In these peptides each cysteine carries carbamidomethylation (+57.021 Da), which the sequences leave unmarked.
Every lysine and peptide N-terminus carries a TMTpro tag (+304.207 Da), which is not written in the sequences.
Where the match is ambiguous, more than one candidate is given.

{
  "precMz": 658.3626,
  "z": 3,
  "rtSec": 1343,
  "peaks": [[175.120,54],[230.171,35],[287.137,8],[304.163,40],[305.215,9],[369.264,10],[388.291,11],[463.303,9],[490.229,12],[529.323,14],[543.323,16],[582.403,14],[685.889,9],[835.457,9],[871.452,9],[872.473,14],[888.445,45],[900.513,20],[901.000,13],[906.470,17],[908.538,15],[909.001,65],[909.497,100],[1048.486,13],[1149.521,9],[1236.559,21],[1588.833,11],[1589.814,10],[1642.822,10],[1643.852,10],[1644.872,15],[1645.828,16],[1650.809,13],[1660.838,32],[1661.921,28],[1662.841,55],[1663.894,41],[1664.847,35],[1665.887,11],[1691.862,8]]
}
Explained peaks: 175.120 y1, 888.445 y8, 304.163 y2, 1236.559 y11, 543.323 b4 2+, 1048.486 y9, 490.229 y4, 369.264 b1 2+, 305.215 intact tag, 685.889 b7 2+, 835.457 b10 2+, 463.303 b3 2+, 1149.521 y10, 287.137 y2-NH3
Best hit: KSTCPSTLGEER
ID confidence: very high, 99%
Other candidates: none close
Formula: C70[13C]14H143N19[15N]4O28S | Monoisotopic mass: 1972.0545 Da | Error: +5.8 ppm | Explained intensity: 30% | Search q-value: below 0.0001 | Neutral mass: 1972.066 Da

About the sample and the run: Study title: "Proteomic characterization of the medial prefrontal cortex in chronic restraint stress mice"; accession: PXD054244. Sample organism: Mus musculus. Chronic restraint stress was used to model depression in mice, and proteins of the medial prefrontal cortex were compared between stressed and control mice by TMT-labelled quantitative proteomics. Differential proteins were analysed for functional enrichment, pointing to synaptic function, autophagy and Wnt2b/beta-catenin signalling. Sample details: material: medial prefrontal cortex. Cleaved with trypsin. Instrument used: Orbitrap Fusion Lumos.